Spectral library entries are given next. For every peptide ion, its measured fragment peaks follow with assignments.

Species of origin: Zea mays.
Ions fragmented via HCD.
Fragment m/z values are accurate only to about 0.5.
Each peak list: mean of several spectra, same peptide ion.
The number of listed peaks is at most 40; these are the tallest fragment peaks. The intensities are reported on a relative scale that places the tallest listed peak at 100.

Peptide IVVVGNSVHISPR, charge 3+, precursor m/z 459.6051
```
129.38 41
130.14 19
135.96 19
147.19 22
157.08 33
169.18 27
171.13 43
175.19 32 [y1]
185.17 100 [a2]
199.26 26
213.17 30 [b2]
217.21 16
223.20 30
248.16 24
251.14 34
304.20 20 [y8 3+]
305.23 18
322.21 29
359.25 40 [y3]
393.36 17 [b4-H2O]
397.16 17
413.22 28
421.37 25
464.37 15
472.39 38 [y4]
475.41 17
483.75 26 [y9 2+]
492.36 57
533.39 28 [y10 2+]
543.35 22
544.39 20
605.46 22
606.55 16
609.47 58 [y5]
658.39 50
771.49 24
781.49 16
795.57 20 [y7]
966.63 63 [y9]
967.59 21 [y9 M+1]
```
Probability: 0.99

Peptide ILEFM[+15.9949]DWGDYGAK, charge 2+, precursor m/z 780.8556
```
200.16 32 [y2-H2O]
214.15 33
243.14 41
249.24 18
342.26 12
406.20 37
424.29 11
438.29 100 [y4]
439.29 27 [y4 M+1]
475.29 11 [a4]
521.31 23
522.25 12
571.33 14
603.51 23 [y10 2+]
611.39 36
615.32 14
621.33 13
626.73 9
700.47 5
748.68 6
763.56 9
796.49 89 [y7]
797.47 55 [y7 M+1]
871.71 13
911.48 95 [y8]
912.46 56 [y8 M+1]
994.51 37
995.50 23
1058.51 46 [y9]
1141.61 46
1205.55 37 [y10]
1206.57 32 [y10 M+1]
1270.62 42
1271.61 31
1272.62 10
1334.63 34 [y11]
1335.64 33 [y11 M+1]
1336.70 10
```
Probability: 0.99